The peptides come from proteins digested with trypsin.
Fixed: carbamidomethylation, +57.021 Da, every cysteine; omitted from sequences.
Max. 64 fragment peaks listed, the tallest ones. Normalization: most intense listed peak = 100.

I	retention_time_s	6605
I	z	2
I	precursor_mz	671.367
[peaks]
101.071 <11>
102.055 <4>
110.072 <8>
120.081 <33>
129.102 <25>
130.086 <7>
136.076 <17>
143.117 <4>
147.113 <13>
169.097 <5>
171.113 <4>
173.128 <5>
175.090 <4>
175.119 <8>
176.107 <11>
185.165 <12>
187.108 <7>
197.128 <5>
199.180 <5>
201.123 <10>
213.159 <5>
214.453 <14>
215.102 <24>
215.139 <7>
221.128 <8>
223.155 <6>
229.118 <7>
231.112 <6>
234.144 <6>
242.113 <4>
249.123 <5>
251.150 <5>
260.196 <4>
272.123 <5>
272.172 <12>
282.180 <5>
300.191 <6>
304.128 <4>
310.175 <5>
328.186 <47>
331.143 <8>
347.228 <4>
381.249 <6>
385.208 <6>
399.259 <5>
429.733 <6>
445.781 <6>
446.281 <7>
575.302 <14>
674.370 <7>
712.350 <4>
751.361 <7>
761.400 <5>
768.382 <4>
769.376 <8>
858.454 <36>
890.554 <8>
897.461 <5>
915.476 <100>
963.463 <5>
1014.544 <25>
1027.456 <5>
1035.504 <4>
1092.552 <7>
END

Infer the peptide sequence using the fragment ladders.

The precursor m/z of 671.367 at charge 2+ translates to a neutral mass of 1340.719 Da.

We read the y series from the C-terminus, starting from water plus a proton (19.018):
y1 147.113: +128.095 = K
y2 260.196: +113.083 = L/I
y 575.302: +315.106 = possibly E + W
y 674.370: +99.068 = V
y 761.400: +87.030 = S
y 858.454: +97.054 = P
y 915.476: +57.022 = G
y 1014.544: +99.068 = V
Last y -> MH+ (whole peptide): 327.18 = a gap that this step does not resolve

The b series is read from the N-terminus and starts from a proton (1.007):
b2 215.102: +214.095 = possibly D + V
b3 328.186: +113.084 = L/I

The steps fix [214.095 Da]LVGPSV[315.106 Da]LK, where a mass stands for residues that they leave open. Any L could be I.

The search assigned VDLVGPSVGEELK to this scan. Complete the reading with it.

VD accounts for the 214.095 gap (calc. 214.095).
GEE accounts for the 315.106 gap (calc. 315.107).
The peptide's calculated mass is 1340.719 Da.

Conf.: near certain, 99%
Annotated peaks: {"915.476": "y(9)", "328.186": "b(3)", "858.454": "y(8)", "1014.544": "y(10)", "129.102": "y(1)-18", "215.102": "b(2)", "575.302": "y(5)", "147.113": "y(1)", "185.165": "internal-LV-28", "201.123": "internal-DL-28", "229.118": "internal-DL", "130.086": "y(1)-17", "674.370": "y(6)", "187.108": "a(2)", "429.733": "y(8)(2+)", "385.208": "internal-DLVG", "300.191": "a(3)", "761.400": "y(7)", "213.159": "internal-LV", "897.461": "y(9)-18", "310.175": "b(3)-18", "260.196": "y(2)", "102.055": "imm. E", "242.113": "internal-GPS"}